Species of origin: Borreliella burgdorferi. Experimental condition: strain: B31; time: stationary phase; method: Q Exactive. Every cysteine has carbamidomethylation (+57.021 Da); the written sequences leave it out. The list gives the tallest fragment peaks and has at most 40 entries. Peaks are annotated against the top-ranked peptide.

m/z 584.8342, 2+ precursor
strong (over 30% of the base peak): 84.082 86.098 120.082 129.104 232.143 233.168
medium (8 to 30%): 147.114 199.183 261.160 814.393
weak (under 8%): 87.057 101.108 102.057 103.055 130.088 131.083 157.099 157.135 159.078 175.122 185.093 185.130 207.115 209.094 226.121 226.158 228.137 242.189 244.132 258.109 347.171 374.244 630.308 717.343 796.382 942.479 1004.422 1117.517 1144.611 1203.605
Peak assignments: none made
Assignment: not identified